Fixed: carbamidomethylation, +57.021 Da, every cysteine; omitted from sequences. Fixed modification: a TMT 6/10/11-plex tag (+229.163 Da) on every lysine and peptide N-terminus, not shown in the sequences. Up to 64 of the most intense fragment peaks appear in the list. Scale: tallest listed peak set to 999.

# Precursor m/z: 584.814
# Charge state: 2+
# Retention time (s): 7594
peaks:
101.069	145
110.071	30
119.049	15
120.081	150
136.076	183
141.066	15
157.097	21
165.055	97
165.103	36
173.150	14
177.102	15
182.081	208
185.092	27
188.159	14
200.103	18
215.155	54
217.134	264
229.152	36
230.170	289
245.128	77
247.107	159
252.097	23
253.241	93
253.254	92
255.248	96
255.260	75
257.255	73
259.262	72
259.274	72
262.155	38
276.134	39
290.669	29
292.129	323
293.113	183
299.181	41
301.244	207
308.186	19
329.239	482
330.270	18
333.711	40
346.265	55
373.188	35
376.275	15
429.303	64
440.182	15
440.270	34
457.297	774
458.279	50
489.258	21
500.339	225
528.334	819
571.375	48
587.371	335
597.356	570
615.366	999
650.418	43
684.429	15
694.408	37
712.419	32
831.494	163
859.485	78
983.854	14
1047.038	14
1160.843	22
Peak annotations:
182.081,y(1) +Y
329.239,b(1) +V
457.297,b(2) +Q
528.334,b(3) +A
615.366,b(4) +S
712.419,b(5) +P
859.485,b(6) +F
292.129,y(2)-H2O
293.113,y(2)-NH3
440.182,y(3)-NH3
440.270,b(2)-NH3
597.356,b(4)-H2O
694.408,b(5)-H2O
301.244,a(1)
429.303,a(2)
500.339,a(3)
587.371,a(4)
684.429,a(5)
831.494,a(6)
157.097,internal SP-CO
185.092,internal SP
200.103,internal QA
217.134,internal PF-CO
245.128,internal PF
276.134,internal FQ
373.188,internal PFQ
101.069,immonium Q
120.081,immonium F
136.076,immonium Y
230.170,intact tag
Match: VQASPFQY
P(correct): 99%
Chemical formula: C52[13C]4H82N11[15N]O15 | Theoretical neutral mass: 1167.6127 Da | Matched intensity: 81% | Bond coverage: 7 of 7 | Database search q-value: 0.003 | Protein match: Vitellogenin (MGAL_10B083961, A0A8B6F3S5) | Protein's organism: Mytilus galloprovincialis | Observed mass: 1167.613 Da | Cleavage: one end was not made by the enzyme

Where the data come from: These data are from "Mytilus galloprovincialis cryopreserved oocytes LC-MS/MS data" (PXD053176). The biological source of the sample is Mytilus galloprovincialis. Conditions of this sample: material: oocytes; multiplexed conditions: seawater control, DMSO 1.5 M, ethylene glycol 1.5 M, each cryoprotectant with flash freezing or monitored slow freezing; fraction: 4. Protein digestion was performed with trypsin. The measurements were made on LTQ Orbitrap Elite.